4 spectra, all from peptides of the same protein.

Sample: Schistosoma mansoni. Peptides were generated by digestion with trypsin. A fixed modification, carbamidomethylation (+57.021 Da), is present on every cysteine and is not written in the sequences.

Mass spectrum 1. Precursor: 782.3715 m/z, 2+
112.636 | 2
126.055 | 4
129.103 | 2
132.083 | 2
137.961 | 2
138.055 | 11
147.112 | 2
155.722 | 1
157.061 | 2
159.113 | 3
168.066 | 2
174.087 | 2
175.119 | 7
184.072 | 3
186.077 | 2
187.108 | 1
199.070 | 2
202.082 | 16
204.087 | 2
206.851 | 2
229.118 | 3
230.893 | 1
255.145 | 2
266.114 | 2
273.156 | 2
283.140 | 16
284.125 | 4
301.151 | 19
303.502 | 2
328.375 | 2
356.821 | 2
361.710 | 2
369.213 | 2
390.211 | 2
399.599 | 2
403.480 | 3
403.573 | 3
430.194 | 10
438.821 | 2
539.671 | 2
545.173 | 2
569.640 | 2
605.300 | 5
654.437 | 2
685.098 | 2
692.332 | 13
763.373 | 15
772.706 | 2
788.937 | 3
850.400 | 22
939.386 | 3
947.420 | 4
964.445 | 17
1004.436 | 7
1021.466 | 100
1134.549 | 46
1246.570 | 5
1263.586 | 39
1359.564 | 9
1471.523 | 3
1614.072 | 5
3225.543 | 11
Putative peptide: NSVELGNSASTNGGTR (very strong)
Fragment ions: [(159.113, "int(SV-CO)"), (174.087, "a2"), (175.119, "y1"), (184.072, "b2-H2O"), (187.108, "int(SV)"), (202.082, "b2"), (229.118, "int(VE)"), (273.156, "a3"), (283.140, "b3-H2O"), (284.125, "b3-NH3"), (301.151, "b3"), (390.211, "y4"), (430.194, "b4"), (605.300, "y6"), (692.332, "y7"), (763.373, "y8"), (850.400, "y9"), (947.420, "y10-NH3"), (964.445, "y10"), (1004.436, "y11-NH3"), (1021.466, "y11"), (1134.549, "y12"), (1246.570, "y13-NH3"), (1263.586, "y13")]

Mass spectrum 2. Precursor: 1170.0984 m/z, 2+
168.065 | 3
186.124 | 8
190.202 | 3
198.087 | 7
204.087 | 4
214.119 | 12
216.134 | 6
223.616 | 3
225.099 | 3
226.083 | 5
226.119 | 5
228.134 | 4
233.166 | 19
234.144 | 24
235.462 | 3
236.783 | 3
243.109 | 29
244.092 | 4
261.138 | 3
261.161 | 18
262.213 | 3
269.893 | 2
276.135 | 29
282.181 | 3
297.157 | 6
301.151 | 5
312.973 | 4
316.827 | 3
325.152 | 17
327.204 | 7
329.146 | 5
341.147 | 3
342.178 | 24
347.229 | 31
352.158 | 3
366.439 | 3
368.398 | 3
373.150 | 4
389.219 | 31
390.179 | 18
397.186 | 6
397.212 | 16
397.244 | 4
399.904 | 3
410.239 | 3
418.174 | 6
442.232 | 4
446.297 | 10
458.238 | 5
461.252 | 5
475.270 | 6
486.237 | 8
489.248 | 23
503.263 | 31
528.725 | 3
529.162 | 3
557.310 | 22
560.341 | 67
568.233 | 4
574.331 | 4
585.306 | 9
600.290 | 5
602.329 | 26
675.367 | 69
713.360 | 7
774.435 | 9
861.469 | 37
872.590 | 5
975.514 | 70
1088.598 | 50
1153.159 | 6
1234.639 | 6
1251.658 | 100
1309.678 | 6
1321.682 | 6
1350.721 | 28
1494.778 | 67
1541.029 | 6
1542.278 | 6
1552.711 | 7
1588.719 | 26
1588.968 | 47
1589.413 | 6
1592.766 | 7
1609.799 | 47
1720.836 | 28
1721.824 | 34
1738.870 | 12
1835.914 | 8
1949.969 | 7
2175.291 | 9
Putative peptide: IFQNVQDGSVYLNSVDGGVLSK (very strong)
Fragment ions: [(186.124, "int(NV-CO)"), (214.119, "int(NV)"), (216.134, "y2-H2O"), (228.134, "int(VQ)"), (233.166, "a2"), (234.144, "y2"), (243.109, "int(QN)"), (244.092, "int(QD)"), (261.161, "b2"), (276.135, "int(FQ)"), (301.151, "int(NSV)"), (327.204, "int(GGVL)"), (329.146, "int(VDGG)"), (342.178, "int(QNV)"), (347.229, "y3"), (389.219, "b3"), (390.179, "int(FQN)"), (446.297, "y4"), (475.270, "a4"), (486.237, "b4-NH3"), (489.248, "int(FQNV)"), (503.263, "b4"), (560.341, "y6"), (574.331, "a5"), (585.306, "b5-NH3"), (602.329, "b5"), (675.367, "y7"), (713.360, "b6-NH3"), (774.435, "y8"), (861.469, "y9"), (975.514, "y10"), (1088.598, "y11"), (1234.639, "y12-NH3"), (1251.658, "y12"), (1350.721, "y13"), (1494.778, "y15"), (1609.799, "y16"), (1720.836, "y17-NH3")]

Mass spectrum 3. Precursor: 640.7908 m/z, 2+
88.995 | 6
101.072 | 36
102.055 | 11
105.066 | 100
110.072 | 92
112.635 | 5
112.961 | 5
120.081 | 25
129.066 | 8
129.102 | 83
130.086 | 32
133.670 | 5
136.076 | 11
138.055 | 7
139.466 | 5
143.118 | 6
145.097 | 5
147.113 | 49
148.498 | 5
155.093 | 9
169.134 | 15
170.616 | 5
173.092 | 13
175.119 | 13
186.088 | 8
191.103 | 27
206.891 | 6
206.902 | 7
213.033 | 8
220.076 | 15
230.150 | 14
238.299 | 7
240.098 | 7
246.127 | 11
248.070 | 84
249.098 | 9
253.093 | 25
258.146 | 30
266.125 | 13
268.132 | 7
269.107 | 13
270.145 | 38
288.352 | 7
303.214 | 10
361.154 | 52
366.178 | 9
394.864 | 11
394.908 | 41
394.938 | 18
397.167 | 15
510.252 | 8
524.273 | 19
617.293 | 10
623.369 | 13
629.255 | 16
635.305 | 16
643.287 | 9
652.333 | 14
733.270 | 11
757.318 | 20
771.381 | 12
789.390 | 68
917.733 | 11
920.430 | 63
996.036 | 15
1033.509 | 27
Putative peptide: SCLMHQFTEK (very strong)
Fragment ions: [(101.072, "immonium Q"), (102.055, "immonium E"), (110.072, "immonium H"), (120.081, "immonium F"), (129.102, "y1-H2O"), (130.086, "y1-NH3"), (147.113, "y1"), (220.076, "a2"), (248.070, "b2"), (258.146, "y2-H2O"), (266.125, "int(HQ)"), (269.107, "int(MH)"), (361.154, "b3"), (397.167, "int(MHQ)"), (510.252, "int(LMHQ)"), (524.273, "y4"), (629.255, "b5"), (635.305, "y5-NH3"), (652.333, "y5"), (757.318, "b6"), (771.381, "y6-H2O"), (789.390, "y6"), (920.430, "y7"), (1033.509, "y8")]

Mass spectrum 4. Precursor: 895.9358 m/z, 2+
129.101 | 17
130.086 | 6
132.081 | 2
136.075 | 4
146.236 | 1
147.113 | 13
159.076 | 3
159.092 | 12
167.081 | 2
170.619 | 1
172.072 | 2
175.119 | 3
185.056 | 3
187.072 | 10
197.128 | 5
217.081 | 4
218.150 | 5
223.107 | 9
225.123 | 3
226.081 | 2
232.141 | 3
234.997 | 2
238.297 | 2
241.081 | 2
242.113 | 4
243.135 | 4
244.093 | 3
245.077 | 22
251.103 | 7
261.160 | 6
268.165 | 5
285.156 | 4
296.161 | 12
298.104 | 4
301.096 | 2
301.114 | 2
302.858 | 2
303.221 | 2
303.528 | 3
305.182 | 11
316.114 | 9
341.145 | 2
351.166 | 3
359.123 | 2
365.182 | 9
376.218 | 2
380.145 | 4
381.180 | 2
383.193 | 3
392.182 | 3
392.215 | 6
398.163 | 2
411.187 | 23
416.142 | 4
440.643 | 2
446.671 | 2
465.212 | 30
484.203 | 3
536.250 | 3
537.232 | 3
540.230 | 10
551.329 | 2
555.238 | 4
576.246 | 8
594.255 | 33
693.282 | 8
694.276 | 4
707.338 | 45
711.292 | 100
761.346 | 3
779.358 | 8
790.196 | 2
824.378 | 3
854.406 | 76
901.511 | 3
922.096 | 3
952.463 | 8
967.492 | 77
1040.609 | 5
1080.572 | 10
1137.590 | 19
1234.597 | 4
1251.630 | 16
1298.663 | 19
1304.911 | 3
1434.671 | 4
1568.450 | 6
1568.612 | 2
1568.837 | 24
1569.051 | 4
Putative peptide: [-17.0265]-QLADENGLLFLECSAK (very strong)
Fragment ions: [(129.101, "y1-H2O"), (130.086, "y1-NH3"), (147.113, "y1"), (159.076, "int(SA)"), (172.072, "int(NG)"), (187.072, "int(AD)"), (197.128, "a2"), (217.081, "int(DE-CO)"), (218.150, "y2"), (225.123, "b2"), (226.081, "int(EN-H2O)"), (243.135, "int(LE)"), (244.093, "int(EN)"), (245.077, "int(DE)"), (261.160, "int(LF)"), (268.165, "a3"), (285.156, "int(NGL)"), (296.161, "b3"), (298.104, "int(ADE-H2O)"), (301.114, "int(ENG)"), (305.182, "y3"), (316.114, "int(ADE)"), (383.193, "a4"), (411.187, "b4"), (416.142, "int(DENG)"), (465.212, "y4"), (540.230, "b5"), (576.246, "y5-H2O"), (594.255, "y5"), (693.282, "b7-H2O"), (707.338, "y6"), (711.292, "b7"), (824.378, "b8"), (854.406, "y7"), (967.492, "y8"), (1080.572, "y9"), (1137.590, "y10"), (1251.630, "y11")]

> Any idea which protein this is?
Ras-related protein Rab-14 (C4PY91).

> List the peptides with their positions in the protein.
SCLMHQFTEK (26-35), QLADENGLLFLECSAK (142-157), IFQNVQDGSVYLNSVDGGVLSK (173-194), NSVELGNSASTNGGTR (204-219).

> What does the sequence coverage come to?
Covered: 64 of 225 residues = 28%.